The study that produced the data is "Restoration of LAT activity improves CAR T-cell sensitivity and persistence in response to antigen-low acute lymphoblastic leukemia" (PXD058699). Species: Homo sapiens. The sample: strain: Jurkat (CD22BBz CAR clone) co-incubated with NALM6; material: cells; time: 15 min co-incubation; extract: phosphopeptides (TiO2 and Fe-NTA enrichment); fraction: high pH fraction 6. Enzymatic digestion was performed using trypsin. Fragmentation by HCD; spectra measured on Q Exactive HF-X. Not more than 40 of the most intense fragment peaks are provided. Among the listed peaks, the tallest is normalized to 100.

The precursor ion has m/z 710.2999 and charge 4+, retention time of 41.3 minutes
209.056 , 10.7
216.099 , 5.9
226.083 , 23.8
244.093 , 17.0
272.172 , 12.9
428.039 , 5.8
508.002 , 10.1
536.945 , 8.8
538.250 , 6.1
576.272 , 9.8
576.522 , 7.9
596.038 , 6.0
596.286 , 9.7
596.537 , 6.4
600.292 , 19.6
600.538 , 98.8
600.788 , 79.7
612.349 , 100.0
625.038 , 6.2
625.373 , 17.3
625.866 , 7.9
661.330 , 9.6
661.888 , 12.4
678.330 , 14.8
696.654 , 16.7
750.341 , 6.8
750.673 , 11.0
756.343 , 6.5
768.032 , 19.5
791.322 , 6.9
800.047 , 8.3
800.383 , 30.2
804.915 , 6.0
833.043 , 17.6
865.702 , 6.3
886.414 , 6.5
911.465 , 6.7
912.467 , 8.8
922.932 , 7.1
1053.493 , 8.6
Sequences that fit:
1. ENPPVEDS(ph)S(ph)DEDDK(+4)R(+6)NQGNLYDK(+4) [0.25]
Neutral mass: 2837.170 Da
Fragment ions:
ion	m/z
y13(2+)	804.92
y13(3+)	536.95
y21(3+)	865.70
b2	244.09
b2-H2O	226.08
a2	216.10